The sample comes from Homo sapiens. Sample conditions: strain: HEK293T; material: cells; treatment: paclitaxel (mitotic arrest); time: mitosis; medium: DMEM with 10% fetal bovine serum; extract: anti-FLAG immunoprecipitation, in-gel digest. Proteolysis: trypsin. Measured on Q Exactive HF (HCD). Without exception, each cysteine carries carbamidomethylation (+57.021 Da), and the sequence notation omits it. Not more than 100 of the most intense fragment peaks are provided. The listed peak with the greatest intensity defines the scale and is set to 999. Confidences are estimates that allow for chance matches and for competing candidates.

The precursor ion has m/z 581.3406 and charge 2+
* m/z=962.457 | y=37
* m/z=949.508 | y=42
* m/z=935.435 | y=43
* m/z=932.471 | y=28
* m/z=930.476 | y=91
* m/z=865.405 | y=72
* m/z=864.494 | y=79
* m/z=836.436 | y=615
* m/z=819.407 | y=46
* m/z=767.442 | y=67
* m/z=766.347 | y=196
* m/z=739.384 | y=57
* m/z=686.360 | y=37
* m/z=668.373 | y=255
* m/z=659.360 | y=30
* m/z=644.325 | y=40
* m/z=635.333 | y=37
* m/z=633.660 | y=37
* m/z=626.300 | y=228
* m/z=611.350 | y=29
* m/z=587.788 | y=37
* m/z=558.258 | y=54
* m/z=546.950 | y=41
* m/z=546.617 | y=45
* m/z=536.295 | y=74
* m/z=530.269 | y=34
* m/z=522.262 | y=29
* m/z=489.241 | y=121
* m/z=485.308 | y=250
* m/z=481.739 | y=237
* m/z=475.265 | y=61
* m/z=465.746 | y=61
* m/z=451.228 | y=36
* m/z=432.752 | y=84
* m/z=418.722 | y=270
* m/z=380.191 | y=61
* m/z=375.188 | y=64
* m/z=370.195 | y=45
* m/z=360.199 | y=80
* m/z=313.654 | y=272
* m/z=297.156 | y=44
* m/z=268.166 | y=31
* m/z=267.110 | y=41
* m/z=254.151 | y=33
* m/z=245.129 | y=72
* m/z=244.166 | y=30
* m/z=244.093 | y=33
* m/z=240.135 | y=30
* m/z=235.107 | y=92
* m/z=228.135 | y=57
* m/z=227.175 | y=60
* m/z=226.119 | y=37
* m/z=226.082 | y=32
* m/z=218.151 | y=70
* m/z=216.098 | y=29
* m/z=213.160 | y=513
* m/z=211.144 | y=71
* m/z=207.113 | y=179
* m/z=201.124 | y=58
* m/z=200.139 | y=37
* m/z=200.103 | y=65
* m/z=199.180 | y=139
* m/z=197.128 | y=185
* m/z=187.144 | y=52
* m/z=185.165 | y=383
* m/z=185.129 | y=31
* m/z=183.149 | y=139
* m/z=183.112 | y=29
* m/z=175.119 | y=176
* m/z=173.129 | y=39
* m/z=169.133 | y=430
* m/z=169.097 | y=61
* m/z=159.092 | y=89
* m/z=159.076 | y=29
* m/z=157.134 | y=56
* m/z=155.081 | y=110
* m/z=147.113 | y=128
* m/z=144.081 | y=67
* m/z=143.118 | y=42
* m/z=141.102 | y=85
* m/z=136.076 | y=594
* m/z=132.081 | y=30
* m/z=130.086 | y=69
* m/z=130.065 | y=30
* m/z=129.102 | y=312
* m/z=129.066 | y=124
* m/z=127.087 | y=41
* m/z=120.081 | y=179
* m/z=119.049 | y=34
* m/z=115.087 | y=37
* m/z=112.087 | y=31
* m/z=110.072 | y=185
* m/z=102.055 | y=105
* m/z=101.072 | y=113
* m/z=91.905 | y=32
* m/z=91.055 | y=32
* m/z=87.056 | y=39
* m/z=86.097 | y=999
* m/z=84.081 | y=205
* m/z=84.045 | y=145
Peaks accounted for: 175.12 is y_1+; 360.20 is y_3+; 489.24 is y_4+; 626.30 is y_5+; 313.65 is y_5++; 739.38 is y_6+; 370.20 is y_6++; 836.44 is y_7+; 418.72 is y_7++; 475.27 is y_8++; 213.16 is b_2+; 819.41 is y_7-NH3+; 185.17 is a_2+; 380.19 is int IHE; 451.23 is int IHEA; 84.05 is immonium E-H2O; 86.10 is immonium L/I; 87.06 is immonium N; 102.06 is immonium E; 110.07 is immonium H; 112.09 is immonium R-NH3
Likeliest peptide: VLIPIHEANR
Conf.: very strong
Mods: none
Theoretical neutral mass: 1160.6666 Da
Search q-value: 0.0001
Source protein: Dedicator of cytokinesis protein 7 (DOCK7, Q96N67)
Residues: 1800-1809
Observed mass: 1160.667 Da